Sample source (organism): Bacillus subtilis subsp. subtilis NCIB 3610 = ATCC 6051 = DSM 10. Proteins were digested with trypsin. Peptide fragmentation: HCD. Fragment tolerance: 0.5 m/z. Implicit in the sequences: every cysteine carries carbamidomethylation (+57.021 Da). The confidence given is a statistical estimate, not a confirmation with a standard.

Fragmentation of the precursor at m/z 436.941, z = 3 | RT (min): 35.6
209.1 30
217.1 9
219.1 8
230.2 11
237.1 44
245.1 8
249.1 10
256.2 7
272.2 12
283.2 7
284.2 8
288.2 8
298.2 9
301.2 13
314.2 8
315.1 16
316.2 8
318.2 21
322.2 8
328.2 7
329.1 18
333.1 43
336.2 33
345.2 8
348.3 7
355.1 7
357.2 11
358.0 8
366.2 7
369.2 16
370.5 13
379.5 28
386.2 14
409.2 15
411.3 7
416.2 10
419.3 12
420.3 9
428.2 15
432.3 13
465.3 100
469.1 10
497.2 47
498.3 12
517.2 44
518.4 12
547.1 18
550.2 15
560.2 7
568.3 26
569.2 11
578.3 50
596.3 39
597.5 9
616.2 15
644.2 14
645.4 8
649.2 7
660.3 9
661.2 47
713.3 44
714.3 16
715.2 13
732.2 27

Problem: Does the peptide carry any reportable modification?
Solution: No modifications to list.

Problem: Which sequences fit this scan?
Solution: RVLQVPVTAGIR (99%)

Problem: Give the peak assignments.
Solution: {"249.1": "b4++", "256.2": "b2+", "288.2": "y2+", "328.2": "y3-NH3+", "345.2": "y3+", "348.3": "y7-H2O++", "357.2": "y7++", "369.2": "b3+", "416.2": "y4+", "497.2": "b4+", "498.3": "b4+ isotope", "517.2": "y5+", "518.4": "y5+ isotope", "578.3": "b5-H2O+", "596.3": "b5+", "597.5": "b5+ isotope", "616.2": "y6+", "713.3": "y7+", "714.3": "y7+ isotope"}

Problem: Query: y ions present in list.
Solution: y2, y3, y4, y5, y6 and y7.

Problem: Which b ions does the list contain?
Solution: b2, b3, b4 and b5.